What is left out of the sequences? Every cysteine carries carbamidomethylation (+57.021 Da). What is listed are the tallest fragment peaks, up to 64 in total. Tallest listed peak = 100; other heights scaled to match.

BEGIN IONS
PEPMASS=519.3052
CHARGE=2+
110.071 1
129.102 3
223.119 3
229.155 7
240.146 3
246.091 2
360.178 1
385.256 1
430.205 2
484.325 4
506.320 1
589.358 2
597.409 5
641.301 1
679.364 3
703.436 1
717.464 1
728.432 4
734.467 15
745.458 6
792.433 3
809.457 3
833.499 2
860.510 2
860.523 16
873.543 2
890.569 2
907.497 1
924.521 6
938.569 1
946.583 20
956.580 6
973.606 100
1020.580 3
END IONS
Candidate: M(+15.99)RHIVRPL
P(correct): 0.99
Modified residues: oxidation on M1; Theoretical neutral mass: 1036.5964 Da; Mass error: -0.5 ppm; Explained intensity: 23%; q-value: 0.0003; Source protein: Putative H/ACA ribonucleoprotein complex subunit 4 (dkc-1, O17919); Location: 270-277; Taxon: Caenorhabditis elegans
Explained peaks: 229.155: y2 | 385.256: y3 | 484.325: y4 | 597.409: y5 | 734.467: y6 | 890.569: y7 | 809.457: b6 | 873.543: y7-NH3 | 240.146: b2-CH4SO | 589.358: b5-CH4SO | 745.458: b6-CH4SO | 792.433: b6-NH3 | 110.071: immonium H

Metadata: The sample material stems from Caenorhabditis elegans. The sample: strain: syp-4::ha(ie29); gfp::cosa-1(meIs8); genotype: HA-tagged SYP-4, GFP-tagged COSA-1; material: meiotic nuclei from germline; time: young adult (48 hours after L1); medium: peptone-enriched nematode growth medium with E. coli OP50; treatment: bait: anti-HA antibody (SYP-4::HA); extract: anti-HA immunoprecipitation, in-gel digestion. Enzymatic digestion was performed using chymotrypsin.